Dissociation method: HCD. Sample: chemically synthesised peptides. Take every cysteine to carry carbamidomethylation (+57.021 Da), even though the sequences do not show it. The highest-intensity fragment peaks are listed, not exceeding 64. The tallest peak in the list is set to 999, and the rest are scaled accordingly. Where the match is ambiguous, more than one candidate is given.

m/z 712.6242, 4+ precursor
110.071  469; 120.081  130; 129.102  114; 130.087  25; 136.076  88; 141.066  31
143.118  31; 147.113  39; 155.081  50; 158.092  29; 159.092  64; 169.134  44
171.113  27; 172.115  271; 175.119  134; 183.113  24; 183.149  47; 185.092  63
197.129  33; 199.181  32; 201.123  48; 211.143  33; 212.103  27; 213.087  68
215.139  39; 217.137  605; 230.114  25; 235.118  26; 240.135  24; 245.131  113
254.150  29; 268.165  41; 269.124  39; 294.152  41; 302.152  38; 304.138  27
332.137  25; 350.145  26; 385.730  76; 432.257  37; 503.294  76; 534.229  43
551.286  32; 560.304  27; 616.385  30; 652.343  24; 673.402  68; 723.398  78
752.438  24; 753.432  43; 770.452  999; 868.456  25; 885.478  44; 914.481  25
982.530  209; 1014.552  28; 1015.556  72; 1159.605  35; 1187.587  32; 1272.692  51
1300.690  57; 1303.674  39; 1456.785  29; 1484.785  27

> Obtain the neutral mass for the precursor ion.
It is 2846.468 Da, since (m/z − 1.00728) × 4 gives that value.

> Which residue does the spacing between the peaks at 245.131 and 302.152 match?
The step is 57.021; glycine (G) has residue mass 57.021 and matches it.

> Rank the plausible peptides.
* MLGTQWTLARCLLPSHPDPGLAGSLR (prob. 99%)

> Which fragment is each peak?
y1 +R = 175.12; y4 +GSL = 432.26; y5 +A = 503.29; y6 +L = 616.39; y7 +G = 673.40; y8 +P = 770.45; y8++ = 385.73; y9 +D = 885.48; y10 +P = 982.53; y11++ +H = 560.30; y13 +PS = 1303.67; y13++ = 652.34; y19++ = 1015.56; y24+++ = 868.46; b2 +ML = 245.13; b3 +G = 302.15; y1-NH3 = 158.09; y8-H2O = 752.44; y8-NH3 = 753.43; y17-H2O++ = 914.48; a2 = 217.14; int. LG-CO = 143.12; int. PG = 155.08; int. LG = 171.11; int. SL-H2O = 183.11; int. LP-CO = 183.15; int. PS = 185.09; int. TL-H2O = 197.13; int. SL = 201.12; int. LP = 211.14; int. TQ-H2O = 212.10; int. PD = 213.09; int. TL = 215.14; int. TQ = 230.11; int. HP = 235.12; int. PGL = 268.17; int. HPD = 350.15; int. PSHPD = 534.23; int. PDPGLA = 551.29; imm(H) = 110.07; imm(W) = 159.09